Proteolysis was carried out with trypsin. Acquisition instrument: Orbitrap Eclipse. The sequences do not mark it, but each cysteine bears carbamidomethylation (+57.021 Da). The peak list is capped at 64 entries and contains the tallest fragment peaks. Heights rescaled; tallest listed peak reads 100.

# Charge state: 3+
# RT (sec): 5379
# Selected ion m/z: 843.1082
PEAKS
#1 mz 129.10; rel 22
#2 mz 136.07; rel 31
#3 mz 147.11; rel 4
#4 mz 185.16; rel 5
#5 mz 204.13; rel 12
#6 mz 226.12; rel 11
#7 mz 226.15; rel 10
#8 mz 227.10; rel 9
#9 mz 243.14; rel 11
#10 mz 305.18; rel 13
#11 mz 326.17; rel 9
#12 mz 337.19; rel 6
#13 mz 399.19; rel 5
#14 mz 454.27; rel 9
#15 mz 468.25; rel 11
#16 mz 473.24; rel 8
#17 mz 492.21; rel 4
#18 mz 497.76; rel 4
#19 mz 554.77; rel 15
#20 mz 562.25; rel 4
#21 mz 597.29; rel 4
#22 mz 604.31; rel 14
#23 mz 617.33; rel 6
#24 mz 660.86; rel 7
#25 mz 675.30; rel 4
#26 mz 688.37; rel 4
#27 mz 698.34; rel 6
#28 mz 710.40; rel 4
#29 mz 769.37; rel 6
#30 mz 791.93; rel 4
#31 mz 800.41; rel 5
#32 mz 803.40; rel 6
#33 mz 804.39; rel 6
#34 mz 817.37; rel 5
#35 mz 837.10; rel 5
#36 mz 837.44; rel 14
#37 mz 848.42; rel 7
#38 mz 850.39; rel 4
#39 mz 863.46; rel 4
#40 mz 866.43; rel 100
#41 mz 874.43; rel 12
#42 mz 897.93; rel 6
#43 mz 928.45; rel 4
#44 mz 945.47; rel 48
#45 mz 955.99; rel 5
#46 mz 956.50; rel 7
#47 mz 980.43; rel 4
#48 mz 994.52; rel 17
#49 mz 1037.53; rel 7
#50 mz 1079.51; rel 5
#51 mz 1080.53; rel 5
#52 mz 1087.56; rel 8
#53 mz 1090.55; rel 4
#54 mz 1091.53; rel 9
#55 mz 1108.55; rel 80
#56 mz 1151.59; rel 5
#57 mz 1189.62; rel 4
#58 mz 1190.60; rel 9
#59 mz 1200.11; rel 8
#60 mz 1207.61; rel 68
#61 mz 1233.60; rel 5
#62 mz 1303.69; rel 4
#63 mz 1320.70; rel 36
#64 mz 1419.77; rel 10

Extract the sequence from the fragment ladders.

The neutral mass calculated from the precursor m/z 843.1082 and charge 3+ is 2526.303 Da.

Stepping through the y ions from the C-terminus, beginning from water plus a proton (19.018):
y1 147.11: +128.09 = K
y2 204.13: +57.02 = G
y3 305.18: +101.05 = T
y4 468.25: +163.07 = Y
y5 597.29: +129.04 = E
y6 698.34: +101.05 = T
y7 769.37: +71.03 = A
y8 866.43: +97.06 = P
y9 994.52: +128.09 = K
Gap from the last y ion to MH+: 1532.79 = a gap of unknown composition

The b-ion series, read from the N-terminus, with a start of 1.007 (one proton):
b2 226.15: +225.14 = a gap consistent with K + P
b4 454.27: +228.12 = a gap consistent with D + L/I, or E + V
b5 617.33: +163.06 = Y
b6 688.37: +71.04 = A
b7 803.40: +115.03 = D
b8 874.43: +71.03 = A
b9 945.47: +71.04 = A
b10 1108.55: +163.08 = Y
b11 1207.61: +99.06 = V
b12 1320.70: +113.09 = L/I
b13 1419.77: +99.07 = V

From b 1419.77, y 994.52 and the neutral mass: 114.03 = N

These steps get as far as <225.14><228.12>YADAAYVLVNKPATEYTGK, leaving the gaps open. Any L could be I.

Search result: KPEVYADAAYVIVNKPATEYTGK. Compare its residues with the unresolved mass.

The gap of 225.14 is KP, calculated 225.148.
The gap of 228.12 is EV, calculated 228.111.
Its calculated mass is 2526.301 Da, and the precursor gives 2526.303.

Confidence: confident
Explained peaks:
ion	m/z
y1	147.11
y2	204.13
y3	305.18
y4	468.25
y5	597.29
y6	698.34
y7	769.37
y8	866.43
y9	994.52
y9 2+	497.76
y13 2+	710.40
y14 2+	791.93
y18 2+	955.99
y19 2+	1037.53
y21 2+	1151.59
y22 2+	1200.11
y22 3+	800.41
b2	226.15
b4	454.27
b5	617.33
b6	688.37
b7	803.40
b8	874.43
b9	945.47
b9 2+	473.24
b10	1108.55
b10 2+	554.77
b11	1207.61
b11 2+	604.31
b12	1320.70
b12 2+	660.86
b13	1419.77
y1-H2O	129.10
y8-H2O	848.42
y10-H2O	1090.55
y10-NH3	1091.53
y11-H2O	1189.62
y11-NH3	1190.60
y12-NH3	1303.69
b3-H2O	337.19
b9-NH3	928.45
a10	1080.53
precursor-H2O 3+	837.10
precursor-NH3 3+	837.44
internal PE	227.10
internal NK	243.14
internal PEV	326.17
internal PATE	399.19
internal PATEY	562.25
internal PEVYAD	675.30
Imm-Y	136.07
y18 2+ 13C	956.50